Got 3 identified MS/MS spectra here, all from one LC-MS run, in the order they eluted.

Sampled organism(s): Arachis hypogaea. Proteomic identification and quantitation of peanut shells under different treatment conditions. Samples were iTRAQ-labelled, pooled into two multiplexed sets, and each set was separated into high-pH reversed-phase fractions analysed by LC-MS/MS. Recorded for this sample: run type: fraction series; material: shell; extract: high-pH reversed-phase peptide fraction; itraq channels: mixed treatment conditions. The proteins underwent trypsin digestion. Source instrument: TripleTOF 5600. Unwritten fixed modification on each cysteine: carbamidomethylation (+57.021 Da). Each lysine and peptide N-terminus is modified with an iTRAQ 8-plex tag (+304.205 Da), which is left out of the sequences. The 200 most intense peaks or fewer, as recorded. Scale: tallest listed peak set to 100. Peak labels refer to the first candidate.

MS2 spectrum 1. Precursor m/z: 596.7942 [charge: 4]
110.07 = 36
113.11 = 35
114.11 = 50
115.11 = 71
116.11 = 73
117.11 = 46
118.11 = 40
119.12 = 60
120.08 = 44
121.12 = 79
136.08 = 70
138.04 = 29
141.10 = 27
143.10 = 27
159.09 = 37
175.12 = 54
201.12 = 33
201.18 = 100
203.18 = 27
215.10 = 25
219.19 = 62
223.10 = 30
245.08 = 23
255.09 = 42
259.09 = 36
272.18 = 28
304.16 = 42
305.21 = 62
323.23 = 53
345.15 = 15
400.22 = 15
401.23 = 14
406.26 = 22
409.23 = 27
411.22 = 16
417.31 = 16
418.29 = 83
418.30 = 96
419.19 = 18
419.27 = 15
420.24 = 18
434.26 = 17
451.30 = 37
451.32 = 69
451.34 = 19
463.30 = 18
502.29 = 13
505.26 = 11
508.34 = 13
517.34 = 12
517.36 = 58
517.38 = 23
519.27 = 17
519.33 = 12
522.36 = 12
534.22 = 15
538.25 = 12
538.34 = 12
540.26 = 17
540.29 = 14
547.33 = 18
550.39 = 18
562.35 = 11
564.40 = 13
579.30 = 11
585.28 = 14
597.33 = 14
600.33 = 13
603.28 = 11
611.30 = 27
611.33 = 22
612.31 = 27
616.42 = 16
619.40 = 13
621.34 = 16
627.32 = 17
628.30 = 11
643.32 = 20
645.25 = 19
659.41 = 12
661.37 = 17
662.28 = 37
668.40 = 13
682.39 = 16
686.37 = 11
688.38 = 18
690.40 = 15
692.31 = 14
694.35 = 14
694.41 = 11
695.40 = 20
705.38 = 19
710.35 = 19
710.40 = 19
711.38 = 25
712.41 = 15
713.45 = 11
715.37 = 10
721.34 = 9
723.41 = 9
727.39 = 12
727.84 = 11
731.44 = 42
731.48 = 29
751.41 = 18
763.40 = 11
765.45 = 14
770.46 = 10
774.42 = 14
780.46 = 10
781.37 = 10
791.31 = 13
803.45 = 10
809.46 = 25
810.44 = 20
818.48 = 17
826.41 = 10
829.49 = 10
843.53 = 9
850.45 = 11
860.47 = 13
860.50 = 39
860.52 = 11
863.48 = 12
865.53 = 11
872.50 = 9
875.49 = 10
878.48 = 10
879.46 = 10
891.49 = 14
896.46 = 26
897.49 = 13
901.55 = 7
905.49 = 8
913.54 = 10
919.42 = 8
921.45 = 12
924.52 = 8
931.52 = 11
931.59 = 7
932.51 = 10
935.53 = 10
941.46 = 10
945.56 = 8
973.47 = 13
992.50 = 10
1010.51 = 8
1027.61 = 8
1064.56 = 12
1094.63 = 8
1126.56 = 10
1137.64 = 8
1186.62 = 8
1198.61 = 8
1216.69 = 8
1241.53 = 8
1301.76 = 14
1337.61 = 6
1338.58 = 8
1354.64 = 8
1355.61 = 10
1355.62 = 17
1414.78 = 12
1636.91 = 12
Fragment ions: 110.07 imm. H; 113.11 reporter ion; 114.11 reporter ion; 115.11 reporter ion; 116.11 reporter ion; 117.11 reporter ion; 118.11 reporter ion; 119.12 reporter ion; 121.12 reporter ion; 175.12 y1; 272.18 y2; 409.23 y3; 418.30 b1; 517.36 b2; 540.26 y4; 611.30 y5; 616.42 b3; 713.45 b4-H2O; 731.44 b4; 809.46 y7; 860.50 b5; 879.46 y8-NH3; 896.46 y8; 931.52 b6; 992.50 y9-H2O; 1010.51 y9
Putative peptide: LVVDEAVNDDNSVVAMHPR
Estimated confidence: very high
Calculated mass: 2383.2109 Da
Backbone bonds with an ion: 14 of 18
Residues whose order the peaks leave open: V7-D10

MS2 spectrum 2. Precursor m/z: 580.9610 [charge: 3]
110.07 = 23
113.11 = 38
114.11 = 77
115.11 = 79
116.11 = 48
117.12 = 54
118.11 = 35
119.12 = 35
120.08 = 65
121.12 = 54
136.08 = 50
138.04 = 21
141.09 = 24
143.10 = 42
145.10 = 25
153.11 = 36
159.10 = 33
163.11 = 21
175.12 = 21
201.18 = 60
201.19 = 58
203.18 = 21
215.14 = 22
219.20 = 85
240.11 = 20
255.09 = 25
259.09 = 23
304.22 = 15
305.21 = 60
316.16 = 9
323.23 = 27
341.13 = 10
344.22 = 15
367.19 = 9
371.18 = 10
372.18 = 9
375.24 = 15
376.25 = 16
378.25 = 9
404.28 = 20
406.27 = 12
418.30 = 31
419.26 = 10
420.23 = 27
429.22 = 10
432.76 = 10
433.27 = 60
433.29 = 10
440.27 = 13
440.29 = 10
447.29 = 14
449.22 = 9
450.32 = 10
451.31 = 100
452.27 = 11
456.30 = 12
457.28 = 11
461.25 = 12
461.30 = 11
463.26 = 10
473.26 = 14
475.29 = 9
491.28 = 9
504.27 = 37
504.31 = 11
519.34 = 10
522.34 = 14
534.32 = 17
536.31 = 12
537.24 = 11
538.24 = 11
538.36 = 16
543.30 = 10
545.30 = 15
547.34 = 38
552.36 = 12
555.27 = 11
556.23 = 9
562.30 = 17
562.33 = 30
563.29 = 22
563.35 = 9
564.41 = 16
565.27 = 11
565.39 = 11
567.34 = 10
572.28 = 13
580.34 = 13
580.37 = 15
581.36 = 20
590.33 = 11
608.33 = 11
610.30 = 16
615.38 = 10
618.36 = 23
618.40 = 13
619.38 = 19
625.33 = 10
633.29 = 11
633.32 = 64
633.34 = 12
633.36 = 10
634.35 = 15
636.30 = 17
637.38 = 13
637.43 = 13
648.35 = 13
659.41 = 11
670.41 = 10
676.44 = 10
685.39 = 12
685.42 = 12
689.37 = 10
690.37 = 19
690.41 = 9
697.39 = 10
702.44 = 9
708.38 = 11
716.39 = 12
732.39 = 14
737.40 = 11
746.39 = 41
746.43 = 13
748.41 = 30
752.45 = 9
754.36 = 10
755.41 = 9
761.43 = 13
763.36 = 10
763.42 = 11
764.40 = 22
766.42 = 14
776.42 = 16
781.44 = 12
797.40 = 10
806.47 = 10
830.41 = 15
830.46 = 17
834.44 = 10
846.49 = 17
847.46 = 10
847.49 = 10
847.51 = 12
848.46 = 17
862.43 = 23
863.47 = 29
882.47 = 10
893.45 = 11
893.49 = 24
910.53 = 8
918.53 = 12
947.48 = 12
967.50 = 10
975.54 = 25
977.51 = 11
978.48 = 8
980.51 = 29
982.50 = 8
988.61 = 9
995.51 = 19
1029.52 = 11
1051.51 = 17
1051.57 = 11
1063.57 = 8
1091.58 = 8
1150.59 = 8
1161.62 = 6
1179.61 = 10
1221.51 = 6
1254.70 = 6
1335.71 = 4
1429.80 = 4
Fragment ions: 113.11 reporter ion; 114.11 reporter ion; 115.11 reporter ion; 116.11 reporter ion; 117.12 reporter ion; 118.11 reporter ion; 119.12 reporter ion; 121.12 reporter ion; 175.12 y1; 305.21 cleaved tag; 375.24 y3; 433.27 b1; 504.27 y4; 534.32 a2; 633.32 y5; 690.37 b3; 746.39 y6; 848.46 b5; 893.49 y7; 977.51 b6-H2O; 978.48 b6-NH3; 980.51 y8; 995.51 b6; 1091.58 b7-NH3; 1179.61 y10
Putative peptide: QEQASFIEEISR
Estimated confidence: very high
Calculated mass: 1739.8997 Da
Backbone bonds with an ion: 10 of 11
Residues whose order the peaks leave open: I10-S11

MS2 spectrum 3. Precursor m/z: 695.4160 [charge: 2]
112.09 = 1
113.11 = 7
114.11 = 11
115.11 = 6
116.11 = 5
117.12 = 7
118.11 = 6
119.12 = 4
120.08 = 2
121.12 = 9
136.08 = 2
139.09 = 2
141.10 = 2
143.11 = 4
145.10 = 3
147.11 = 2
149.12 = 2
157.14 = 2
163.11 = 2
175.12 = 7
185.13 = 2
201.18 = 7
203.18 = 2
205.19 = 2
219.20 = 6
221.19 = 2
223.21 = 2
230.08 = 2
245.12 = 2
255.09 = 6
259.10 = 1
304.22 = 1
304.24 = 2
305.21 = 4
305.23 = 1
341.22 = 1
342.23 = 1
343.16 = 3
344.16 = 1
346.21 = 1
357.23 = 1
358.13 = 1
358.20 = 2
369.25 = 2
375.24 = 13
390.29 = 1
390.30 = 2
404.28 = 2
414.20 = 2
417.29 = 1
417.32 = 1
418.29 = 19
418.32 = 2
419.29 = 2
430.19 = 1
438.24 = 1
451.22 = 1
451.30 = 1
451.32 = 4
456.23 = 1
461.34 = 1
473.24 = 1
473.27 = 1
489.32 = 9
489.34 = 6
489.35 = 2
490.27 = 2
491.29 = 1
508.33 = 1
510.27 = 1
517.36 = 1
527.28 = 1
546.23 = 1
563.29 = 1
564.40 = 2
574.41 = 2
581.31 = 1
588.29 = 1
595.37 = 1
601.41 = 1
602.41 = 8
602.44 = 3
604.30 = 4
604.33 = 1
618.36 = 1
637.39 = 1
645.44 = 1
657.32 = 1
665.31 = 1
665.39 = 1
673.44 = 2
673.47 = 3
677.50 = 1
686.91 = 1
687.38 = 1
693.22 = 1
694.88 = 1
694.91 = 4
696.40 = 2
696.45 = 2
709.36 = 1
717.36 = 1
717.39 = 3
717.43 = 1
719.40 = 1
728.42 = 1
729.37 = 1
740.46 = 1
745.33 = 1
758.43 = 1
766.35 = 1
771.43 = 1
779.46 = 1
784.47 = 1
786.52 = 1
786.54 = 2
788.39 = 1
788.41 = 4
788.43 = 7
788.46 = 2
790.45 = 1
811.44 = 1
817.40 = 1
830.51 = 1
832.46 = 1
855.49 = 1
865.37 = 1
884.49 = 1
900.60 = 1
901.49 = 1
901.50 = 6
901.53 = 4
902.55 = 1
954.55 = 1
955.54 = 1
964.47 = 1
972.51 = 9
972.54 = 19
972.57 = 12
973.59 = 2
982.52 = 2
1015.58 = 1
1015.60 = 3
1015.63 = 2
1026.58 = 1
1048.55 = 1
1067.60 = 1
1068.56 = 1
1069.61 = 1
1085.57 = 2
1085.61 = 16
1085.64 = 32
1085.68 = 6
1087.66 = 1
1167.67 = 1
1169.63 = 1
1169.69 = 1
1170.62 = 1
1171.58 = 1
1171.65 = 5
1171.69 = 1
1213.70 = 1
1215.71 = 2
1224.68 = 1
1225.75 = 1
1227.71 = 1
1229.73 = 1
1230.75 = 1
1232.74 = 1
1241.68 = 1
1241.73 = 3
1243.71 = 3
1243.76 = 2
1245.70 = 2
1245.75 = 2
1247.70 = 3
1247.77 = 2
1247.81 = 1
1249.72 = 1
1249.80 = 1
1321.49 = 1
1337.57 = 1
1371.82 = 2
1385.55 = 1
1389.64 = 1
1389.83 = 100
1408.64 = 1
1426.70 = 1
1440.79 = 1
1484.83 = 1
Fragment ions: 113.11 reporter ion; 114.11 reporter ion; 115.11 reporter ion; 116.11 reporter ion; 117.12 reporter ion; 118.11 reporter ion; 119.12 reporter ion; 245.12 y2-NH3; 305.21 cleaved tag; 343.16 int IND; 344.16 int IND isotope; 357.23 y3-H2O; 358.20 y3-NH3; 369.25 int AIAI; 375.24 y3; 390.30 a1; 414.20 int AIND; 418.29 b1; 430.19 int NDLS; 461.34 a2; 473.24 y4-NH3; 489.34 b2; 490.27 y4; 602.41 b3; 604.30 y5; 673.47 b4; 686.91 parent-NH3++; 717.39 y6; 786.54 b5; 788.43 y7; 884.49 y8-NH3; 900.60 b6; 901.50 y8; 954.55 y9-H2O; 955.54 y9-NH3; 972.54 y9; 1015.60 b7; 1215.71 b9; 1389.83 parent
Putative peptide: LAIAINDLSR
Estimated confidence: very high
Calculated mass: 1388.8294 Da
Backbone bonds with an ion: 8 of 9
Residues whose order the peaks leave open: L8-S9